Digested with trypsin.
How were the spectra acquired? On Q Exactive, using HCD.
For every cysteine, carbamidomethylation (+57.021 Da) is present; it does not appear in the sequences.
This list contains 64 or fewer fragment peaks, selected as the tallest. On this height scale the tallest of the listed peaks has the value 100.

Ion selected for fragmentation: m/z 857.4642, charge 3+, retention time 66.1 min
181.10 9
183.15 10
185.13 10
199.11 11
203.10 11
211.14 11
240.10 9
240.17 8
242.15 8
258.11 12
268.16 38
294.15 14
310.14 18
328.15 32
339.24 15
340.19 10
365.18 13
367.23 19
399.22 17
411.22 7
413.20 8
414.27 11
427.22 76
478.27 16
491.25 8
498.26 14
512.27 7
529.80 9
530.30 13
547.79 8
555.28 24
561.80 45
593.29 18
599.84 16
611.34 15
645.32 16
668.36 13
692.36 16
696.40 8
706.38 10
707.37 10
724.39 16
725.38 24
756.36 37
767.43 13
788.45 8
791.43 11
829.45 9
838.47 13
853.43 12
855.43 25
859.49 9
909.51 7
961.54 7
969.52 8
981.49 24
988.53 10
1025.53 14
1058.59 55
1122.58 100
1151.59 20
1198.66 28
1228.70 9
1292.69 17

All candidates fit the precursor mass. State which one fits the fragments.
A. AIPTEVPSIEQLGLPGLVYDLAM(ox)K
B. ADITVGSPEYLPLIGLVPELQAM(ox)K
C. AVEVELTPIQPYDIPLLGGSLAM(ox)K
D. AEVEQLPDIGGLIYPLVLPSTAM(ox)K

A.

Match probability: 0.98
Assigned peaks:
185.13	b2
268.16	internal-GLP
294.15	y2
310.14	internal-PTE-H2O
328.15	internal-PTE
365.18	y3
367.23	internal-PGLV
413.20	internal-EVPS
414.27	y4-CH4SO
427.22	internal-PTEV
478.27	y4
491.25	internal-LVYD
512.27	b5
529.80	y10-CH4SO(2+)
530.30	internal-PGLVY
555.28	internal-PSIEQ
561.80	y10(2+)
593.29	y5
611.34	b6
645.32	internal-PGLVYD
668.36	internal-PSIEQL
692.36	y6-CH4SO
756.36	y6
791.43	y7-CH4SO
855.43	y7
961.54	y9-CH4SO
1025.53	y9
1058.59	y10-CH4SO
1122.58	y10
1228.70	y12-CH4SO
1292.69	y12